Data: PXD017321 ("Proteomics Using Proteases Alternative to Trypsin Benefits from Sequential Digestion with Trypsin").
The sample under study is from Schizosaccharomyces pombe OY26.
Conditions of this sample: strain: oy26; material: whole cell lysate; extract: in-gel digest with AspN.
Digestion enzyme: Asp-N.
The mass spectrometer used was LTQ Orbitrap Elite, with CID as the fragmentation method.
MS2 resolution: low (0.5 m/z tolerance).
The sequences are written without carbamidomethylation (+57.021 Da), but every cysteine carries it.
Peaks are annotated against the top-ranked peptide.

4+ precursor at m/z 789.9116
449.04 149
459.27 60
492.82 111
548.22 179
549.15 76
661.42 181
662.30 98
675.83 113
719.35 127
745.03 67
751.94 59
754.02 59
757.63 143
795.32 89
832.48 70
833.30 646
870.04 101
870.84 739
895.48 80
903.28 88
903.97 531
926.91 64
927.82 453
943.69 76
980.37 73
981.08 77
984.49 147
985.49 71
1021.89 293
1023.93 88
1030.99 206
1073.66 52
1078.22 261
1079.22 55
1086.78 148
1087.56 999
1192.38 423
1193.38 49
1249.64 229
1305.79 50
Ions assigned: y4 at 449.04, y9^2 at 492.82, y5 at 548.22, y5 M+1 at 549.15, y6 at 661.42, y6 M+1 at 662.30, b19^3 at 757.63, b20^3 at 795.32, b22^3 at 870.84, y9 at 984.49, b17-NH3^2 or b17-H2O^2 at 1021.89, b18-H2O^2 at 1078.22, b18^2 at 1086.78, b20^2 at 1192.38
Peptide: DNVQEKWISEVLHFCSSLPILLVACKA
ID confidence: probable, 90%
Alternative assignments: none close
Molecular formula: C142H226N36O41S2 | Calculated mass: 3155.6148 Da | Precursor mass error: +0.8 ppm | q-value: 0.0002 | Neutral mass: 3155.617 Da